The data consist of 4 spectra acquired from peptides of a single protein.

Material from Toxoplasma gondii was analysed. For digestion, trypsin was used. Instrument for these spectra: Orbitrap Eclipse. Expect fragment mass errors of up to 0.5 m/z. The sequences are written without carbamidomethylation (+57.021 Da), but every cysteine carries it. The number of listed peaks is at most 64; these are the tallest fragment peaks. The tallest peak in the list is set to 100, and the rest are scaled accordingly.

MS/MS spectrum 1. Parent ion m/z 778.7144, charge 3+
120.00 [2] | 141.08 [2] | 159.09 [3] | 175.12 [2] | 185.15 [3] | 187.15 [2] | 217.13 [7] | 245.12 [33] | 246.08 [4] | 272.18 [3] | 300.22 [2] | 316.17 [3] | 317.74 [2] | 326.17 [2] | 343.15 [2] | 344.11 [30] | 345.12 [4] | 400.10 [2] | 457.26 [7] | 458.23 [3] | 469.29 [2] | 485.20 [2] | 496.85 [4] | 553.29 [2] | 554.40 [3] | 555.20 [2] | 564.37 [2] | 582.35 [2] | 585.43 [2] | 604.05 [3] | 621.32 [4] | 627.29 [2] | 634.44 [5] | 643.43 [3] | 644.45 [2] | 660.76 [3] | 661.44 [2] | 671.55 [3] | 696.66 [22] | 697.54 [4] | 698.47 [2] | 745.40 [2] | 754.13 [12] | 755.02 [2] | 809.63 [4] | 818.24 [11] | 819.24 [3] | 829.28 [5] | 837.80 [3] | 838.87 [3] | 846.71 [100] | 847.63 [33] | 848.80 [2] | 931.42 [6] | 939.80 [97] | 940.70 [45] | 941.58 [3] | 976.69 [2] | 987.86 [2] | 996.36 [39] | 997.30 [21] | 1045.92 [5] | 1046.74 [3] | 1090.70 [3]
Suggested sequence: DEVLWGQDANVFNPDRFVGR
Posterior probability: 0.99
Close rivals: none found
Interpreted peaks:
- 159.09: immonium W
- 175.12: y1
- 217.13: a2
- 245.12: b2
- 316.17: a3
- 344.11: b3
- 457.26: b4
- 554.40: y9++
- 604.05: y10++
- 634.44: y5
- 643.43: b5
- 696.66: y12++
- 754.13: y13++
- 818.24: y14++
- 846.71: y15++
- 939.80: y16++
- 996.36: y17++

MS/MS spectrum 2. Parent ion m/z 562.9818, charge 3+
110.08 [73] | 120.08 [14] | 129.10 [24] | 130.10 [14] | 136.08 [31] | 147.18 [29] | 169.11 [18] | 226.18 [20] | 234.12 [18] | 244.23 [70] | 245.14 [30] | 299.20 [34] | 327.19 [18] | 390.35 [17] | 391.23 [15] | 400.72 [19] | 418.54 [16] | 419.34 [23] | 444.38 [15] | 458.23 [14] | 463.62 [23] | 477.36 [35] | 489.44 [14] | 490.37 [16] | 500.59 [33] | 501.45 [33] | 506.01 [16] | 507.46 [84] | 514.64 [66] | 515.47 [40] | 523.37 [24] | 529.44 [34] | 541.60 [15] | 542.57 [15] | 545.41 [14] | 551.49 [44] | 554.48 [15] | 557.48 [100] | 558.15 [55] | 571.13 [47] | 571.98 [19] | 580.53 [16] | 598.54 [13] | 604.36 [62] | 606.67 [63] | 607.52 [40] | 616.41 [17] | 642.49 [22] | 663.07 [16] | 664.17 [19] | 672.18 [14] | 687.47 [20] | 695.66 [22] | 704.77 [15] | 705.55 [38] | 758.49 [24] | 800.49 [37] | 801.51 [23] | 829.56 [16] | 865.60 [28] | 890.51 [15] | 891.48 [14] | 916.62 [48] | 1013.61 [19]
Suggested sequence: QGLHAVASSGHLALTPK
Posterior probability: 0.99
Close rivals: none found
Interpreted peaks:
- 110.08: immonium H
- 147.18: y1
- 169.11: b2-NH3
- 226.18: y2-H2O
- 244.23: y2
- 299.20: b3
- 390.35: y7++
- 506.01: y10++
- 507.46: b5
- 523.37: b11++
- 529.44: y5
- 541.60: y11++
- 642.49: y6
- 663.07: b14-H2O++
- 672.18: b14++
- 890.51: b10-H2O

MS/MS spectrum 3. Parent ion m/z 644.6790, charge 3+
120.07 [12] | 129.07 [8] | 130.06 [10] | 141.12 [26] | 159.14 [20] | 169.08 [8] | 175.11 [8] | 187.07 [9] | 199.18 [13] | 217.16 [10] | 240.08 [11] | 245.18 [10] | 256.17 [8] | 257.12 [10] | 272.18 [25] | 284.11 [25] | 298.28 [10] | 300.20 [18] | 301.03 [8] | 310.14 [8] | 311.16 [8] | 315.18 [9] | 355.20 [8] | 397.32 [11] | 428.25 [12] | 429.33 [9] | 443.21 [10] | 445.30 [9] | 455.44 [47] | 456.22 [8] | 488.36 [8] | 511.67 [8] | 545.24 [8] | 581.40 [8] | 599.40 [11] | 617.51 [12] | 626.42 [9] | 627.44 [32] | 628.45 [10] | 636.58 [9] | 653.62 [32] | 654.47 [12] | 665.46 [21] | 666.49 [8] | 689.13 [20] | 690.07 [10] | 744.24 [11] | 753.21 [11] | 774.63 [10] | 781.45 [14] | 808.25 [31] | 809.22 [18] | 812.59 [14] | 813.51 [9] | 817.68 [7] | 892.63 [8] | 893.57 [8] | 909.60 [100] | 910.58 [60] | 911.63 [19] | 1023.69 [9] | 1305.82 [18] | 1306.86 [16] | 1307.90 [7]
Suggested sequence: IWQQAPWLPFGFGTRK
Posterior probability: 0.99
Close rivals: none found
Interpreted peaks:
- 120.07: immonium F
- 129.07: y1-H2O
- 159.14: immonium W
- 272.18: a2
- 300.20: b2
- 428.25: b3
- 455.44: y8++
- 545.24: y14+++
- 599.40: a5
- 627.44: b5
- 628.45: b5 isotope
- 653.62: y11++
- 665.46: y6
- 666.49: y6 isotope
- 689.13: y12++
- 753.21: y13++
- 808.25: y14-H2O++
- 812.59: y7
- 813.51: y7 isotope
- 892.63: b7-H2O or y8-NH3
- 909.60: y8
- 1023.69: b8
- 1305.82: y11
- 1306.86: y11 isotope

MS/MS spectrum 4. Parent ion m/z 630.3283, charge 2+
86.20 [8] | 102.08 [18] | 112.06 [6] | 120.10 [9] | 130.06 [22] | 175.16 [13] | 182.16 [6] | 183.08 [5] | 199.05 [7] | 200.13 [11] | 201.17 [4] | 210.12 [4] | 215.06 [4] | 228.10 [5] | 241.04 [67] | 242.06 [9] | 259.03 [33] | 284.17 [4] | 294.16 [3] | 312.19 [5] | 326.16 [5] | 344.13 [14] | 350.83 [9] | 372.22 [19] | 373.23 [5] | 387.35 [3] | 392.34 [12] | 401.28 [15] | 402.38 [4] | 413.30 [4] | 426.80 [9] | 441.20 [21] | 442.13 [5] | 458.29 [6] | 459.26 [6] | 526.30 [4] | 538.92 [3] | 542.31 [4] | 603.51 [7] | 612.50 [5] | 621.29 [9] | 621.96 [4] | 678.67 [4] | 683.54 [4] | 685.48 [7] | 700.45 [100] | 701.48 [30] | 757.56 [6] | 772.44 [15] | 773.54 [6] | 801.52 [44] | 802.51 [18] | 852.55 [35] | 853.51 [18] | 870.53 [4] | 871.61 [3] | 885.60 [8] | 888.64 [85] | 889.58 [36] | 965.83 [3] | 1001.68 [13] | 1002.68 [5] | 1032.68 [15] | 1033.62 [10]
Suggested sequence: [Acetyl]-SELSTPSDLLR
Posterior probability: 0.99
Close rivals: none found
Interpreted peaks:
- 86.20: immonium L/I
- 102.08: a1
- 130.06: b1
- 175.16: y1
- 241.04: b2-H2O
- 259.03: b2
- 344.13: a3
- 350.83: y6++
- 372.22: b3
- 373.23: b3 isotope
- 392.34: y7-H2O++
- 401.28: y3
- 402.38: y3 isotope
- 441.20: b4-H2O
- 442.13: b4-H2O isotope
- 459.26: b4
- 542.31: b5-H2O
- 603.51: y5
- 621.29: parent-H2O++
- 700.45: y6
- 701.48: y6 isotope
- 801.52: y7
- 802.51: y7 isotope
- 870.53: y8-H2O
- 888.64: y8
- 889.58: y8 isotope
- 1001.68: y9
- 1002.68: y9 isotope

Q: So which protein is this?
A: Cytochrome p450 superfamily protein (TGME49_315770, S8EQL7).

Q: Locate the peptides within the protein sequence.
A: SELSTPSDLLR (2-12), QGLHAVASSGHLALTPK (243-259), DEVLWGQDANVFNPDRFVGR (463-482), IWQQAPWLPFGFGTRK (483-498).

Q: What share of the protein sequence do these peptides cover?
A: 64 of 553 residues, which is 12%.